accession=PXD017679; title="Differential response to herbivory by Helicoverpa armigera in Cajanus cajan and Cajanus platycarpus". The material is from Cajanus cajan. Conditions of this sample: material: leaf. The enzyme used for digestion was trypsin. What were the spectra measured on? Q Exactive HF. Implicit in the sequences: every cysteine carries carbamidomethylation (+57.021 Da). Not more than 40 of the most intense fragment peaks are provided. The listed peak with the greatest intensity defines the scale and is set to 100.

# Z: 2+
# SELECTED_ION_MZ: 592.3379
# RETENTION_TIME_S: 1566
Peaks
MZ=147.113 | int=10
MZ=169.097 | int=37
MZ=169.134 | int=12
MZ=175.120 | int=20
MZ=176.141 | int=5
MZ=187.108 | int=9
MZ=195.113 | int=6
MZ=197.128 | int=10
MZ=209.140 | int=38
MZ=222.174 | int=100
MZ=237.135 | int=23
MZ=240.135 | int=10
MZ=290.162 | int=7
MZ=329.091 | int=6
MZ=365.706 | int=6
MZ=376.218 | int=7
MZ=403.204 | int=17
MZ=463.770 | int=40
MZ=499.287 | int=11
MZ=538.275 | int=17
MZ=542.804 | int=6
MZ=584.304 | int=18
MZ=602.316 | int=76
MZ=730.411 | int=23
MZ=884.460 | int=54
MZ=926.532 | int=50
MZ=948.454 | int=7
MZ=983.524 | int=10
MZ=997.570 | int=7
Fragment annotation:
147.11 → y(1)
169.10 → b(2)-H2O
169.13 → int(PV-CO)
187.11 → b(2)
197.13 → int(PV)
240.14 → b(3)-H2O
365.71 → y(6)++
376.22 → y(3)
463.77 → y(8)++
499.29 → y(9)++
542.80 → y(10)++
584.30 → y(5)-H2O
602.32 → y(5)
730.41 → y(6)
926.53 → y(8)
997.57 → y(9)
Sequence: VSAPVKPETQK
How sure: 0.99
Other candidates: none found
PTMs: none
Molecular formula: C52H90N14O17
Mass error: +0.3 ppm
Matched intensity: 52%
Protein: Protein STRUBBELIG-RECEPTOR FAMILY 3 (KK1_008127, A0A151U7X4)